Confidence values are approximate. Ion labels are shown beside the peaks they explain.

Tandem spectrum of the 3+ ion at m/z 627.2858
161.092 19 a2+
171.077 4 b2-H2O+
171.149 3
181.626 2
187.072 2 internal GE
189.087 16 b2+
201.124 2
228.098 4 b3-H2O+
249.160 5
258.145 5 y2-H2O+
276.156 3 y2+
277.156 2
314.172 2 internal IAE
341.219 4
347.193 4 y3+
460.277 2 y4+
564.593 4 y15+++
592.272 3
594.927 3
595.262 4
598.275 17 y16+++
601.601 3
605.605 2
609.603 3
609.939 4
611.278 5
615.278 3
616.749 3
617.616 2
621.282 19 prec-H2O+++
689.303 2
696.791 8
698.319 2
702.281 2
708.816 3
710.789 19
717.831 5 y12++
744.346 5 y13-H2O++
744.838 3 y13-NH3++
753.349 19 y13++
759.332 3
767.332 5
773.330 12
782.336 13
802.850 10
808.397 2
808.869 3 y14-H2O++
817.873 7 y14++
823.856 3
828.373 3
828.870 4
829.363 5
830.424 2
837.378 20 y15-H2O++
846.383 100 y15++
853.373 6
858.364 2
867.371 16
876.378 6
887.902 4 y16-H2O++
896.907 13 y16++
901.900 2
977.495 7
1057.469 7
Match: STGEAFVQFASQEIAEK, carrying a calcium ion in place of two protons (+37.947 Da) at an undetermined site [0.90]
Precursor neutral mass: 1878.836 Da

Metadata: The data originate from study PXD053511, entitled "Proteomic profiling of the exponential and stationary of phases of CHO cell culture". The sample under study is from Cricetulus griseus. Sample details: strain: CHO-K1GS (non-antibody producing); material: cell pellet; medium: CD FortiCHO with 4 mM L-glutamine; treatment: cycloheximide before harvest; dose: 100 µg/ml for 5 min; time: 96 h (exponential phase). Protein digestion was performed with trypsin. For these measurements the instrument was Orbitrap Eclipse and fragmentation was done by HCD.